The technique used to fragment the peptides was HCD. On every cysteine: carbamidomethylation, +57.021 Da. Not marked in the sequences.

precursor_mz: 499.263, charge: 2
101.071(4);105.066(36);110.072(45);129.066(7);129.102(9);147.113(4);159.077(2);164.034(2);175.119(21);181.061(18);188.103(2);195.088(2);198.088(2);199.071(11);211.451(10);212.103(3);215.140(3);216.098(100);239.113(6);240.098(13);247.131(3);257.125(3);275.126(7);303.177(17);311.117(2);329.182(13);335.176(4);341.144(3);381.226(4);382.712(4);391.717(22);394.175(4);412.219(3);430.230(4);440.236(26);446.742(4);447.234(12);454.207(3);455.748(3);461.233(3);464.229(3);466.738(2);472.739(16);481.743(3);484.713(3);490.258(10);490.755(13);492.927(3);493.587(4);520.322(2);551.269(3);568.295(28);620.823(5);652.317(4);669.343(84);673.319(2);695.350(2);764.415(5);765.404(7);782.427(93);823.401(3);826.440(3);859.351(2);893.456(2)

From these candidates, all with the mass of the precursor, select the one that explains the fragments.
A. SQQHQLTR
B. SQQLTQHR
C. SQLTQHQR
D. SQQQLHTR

SQLTQHQR, candidate C.

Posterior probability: 99%
Peak annotations: imm(Q) = 101.071, imm(H) = 110.072, y1 = 175.119, a2 = 188.103, b2-H2O = 198.088, b2-NH3 = 199.071, int(LT) = 215.140, b2 = 216.098, y2 = 303.177, b3 = 329.182, y5++ = 335.176, y6-H2O++ = 382.712, y6++ = 391.717, b4-H2O = 412.219, b4 = 430.230, y3 = 440.236, y7-H2O++ = 446.742, y7-NH3++ = 447.234, y7++ = 455.748, precursor-H2O++ = 490.258, y4-NH3 = 551.269, y4 = 568.295, y5-NH3 = 652.317, y5 = 669.343, b6 = 695.350, y6-H2O = 764.415, y6-NH3 = 765.404, y6 = 782.427, b7 = 823.401, y7-NH3 = 893.456